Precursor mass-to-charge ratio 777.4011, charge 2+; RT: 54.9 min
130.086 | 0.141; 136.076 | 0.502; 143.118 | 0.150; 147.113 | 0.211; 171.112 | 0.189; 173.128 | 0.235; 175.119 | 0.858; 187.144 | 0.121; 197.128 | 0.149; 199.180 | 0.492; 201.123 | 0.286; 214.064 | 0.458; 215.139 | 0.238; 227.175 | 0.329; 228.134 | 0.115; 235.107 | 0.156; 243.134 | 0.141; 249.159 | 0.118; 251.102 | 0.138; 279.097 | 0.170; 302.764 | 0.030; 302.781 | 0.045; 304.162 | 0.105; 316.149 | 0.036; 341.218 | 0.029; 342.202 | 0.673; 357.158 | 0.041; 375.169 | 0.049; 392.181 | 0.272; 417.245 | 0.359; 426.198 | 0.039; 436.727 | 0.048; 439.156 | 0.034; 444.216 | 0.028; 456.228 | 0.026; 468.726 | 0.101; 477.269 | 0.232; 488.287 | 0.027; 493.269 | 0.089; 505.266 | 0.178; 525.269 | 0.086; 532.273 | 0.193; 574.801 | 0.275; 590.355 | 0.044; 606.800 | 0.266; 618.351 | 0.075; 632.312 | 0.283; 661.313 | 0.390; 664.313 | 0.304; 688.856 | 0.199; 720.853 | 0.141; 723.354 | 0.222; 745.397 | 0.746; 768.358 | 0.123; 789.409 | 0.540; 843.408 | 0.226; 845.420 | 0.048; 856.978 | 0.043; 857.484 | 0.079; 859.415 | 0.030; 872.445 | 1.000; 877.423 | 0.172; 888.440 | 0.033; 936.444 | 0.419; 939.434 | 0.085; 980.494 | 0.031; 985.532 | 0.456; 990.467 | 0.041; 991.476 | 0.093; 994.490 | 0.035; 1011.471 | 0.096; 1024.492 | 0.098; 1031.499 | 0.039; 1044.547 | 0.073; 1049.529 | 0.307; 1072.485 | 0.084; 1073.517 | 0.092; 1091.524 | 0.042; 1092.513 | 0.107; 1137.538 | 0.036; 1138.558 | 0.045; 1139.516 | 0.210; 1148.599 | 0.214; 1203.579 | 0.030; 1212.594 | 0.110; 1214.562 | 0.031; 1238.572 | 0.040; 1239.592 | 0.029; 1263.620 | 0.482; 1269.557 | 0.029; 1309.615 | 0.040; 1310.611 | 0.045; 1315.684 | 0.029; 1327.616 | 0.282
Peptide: LLDYLM[+15.9949]KEDIER
Probability correct: 99%
Modifications: oxidation on M6
Formula: C68H112N16O23S
Monoisotopic mass: 1552.7807 Da
Matched intensity: 70%
Order taken from the database: none
Labelled peaks: 175.119 -> y1 | 304.162 -> y2 | 417.245 -> y3 | 532.273 -> y4 | 661.313 -> y5 | 789.409 -> y6 | 936.444 -> y7 | 468.726 -> y7^2 | 1049.529 -> y8 | 525.269 -> y8^2 | 1212.594 -> y9 | 606.800 -> y9^2 | 1327.616 -> y10 | 664.313 -> y10^2 | 720.853 -> y11^2 | 227.175 -> b2 | 342.202 -> b3 | 505.266 -> b4 | 618.351 -> b5 | 1137.538 -> b9 | 872.445 -> y7-CH4SO | 436.727 -> y7-CH4SO^2 | 985.532 -> y8-CH4SO | 493.269 -> y8-CH4SO^2 | 1148.599 -> y9-CH4SO | 574.801 -> y9-CH4SO^2 | 1263.620 -> y10-CH4SO | 1309.615 -> y10-H2O | 632.312 -> y10-CH4SO^2 | 688.856 -> y11-CH4SO^2 | 1315.684 -> b11-CH4SO | 199.180 -> a2 | 477.269 -> a4 | 590.355 -> a5 | 745.397 -> prec-CH4SO^2 | 215.139 -> int(IE-CO) | 243.134 -> int(IE) | 251.102 -> int(DY-CO) | 279.097 -> int(DY) | 392.181 -> int(LDY) | 136.076 -> Y immonium | 1310.611 -> y10-H2O isotope

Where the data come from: Recorded for this sample: organism: Homo sapiens (ancient); material: dental calculus; extract: demineralized, SP3 protein extraction. The protease used was trypsin. The peptides were measured on Q Exactive.